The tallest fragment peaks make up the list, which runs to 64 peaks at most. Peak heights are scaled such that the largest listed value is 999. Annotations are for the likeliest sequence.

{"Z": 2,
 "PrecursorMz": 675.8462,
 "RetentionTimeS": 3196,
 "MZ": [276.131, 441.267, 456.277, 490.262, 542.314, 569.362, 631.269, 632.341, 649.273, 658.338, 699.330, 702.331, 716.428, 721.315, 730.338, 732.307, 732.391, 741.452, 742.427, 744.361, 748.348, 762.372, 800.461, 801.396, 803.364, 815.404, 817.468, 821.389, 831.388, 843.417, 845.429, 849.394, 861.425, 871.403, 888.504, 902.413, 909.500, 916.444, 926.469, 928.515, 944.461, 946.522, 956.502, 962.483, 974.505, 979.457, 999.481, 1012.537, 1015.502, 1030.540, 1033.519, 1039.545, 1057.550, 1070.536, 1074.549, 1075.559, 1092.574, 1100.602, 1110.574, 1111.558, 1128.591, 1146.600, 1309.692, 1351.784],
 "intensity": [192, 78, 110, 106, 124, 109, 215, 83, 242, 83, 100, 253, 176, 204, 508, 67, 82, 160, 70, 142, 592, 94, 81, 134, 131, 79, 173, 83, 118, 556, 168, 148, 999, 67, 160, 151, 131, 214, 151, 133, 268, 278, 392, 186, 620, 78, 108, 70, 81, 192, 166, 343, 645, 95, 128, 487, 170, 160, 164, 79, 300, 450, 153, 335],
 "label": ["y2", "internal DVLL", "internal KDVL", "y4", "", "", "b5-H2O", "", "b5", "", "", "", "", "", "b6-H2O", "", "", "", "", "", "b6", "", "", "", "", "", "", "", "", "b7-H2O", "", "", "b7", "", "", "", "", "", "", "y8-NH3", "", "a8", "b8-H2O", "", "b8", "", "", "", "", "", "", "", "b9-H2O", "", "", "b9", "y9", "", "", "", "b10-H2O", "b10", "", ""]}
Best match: EEFKDVLLTAW
Reliability: confident, 99%
Mods: none | Mass error: -6.6 ppm | Bonds covered: 7 of 10 | Stretches of unproven order: F3-D5

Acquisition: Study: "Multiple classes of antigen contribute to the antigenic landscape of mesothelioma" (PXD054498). The biological material was derived from Homo sapiens. Recorded for this sample: material: pleural effusion cells; clinical group: epithelioid malignant pleural mesothelioma; extract: HLA class I peptides (W6/32 immunoprecipitation). Prep note: protease digestion skipped. Data were collected on Bruker Daltonics timsTOF series.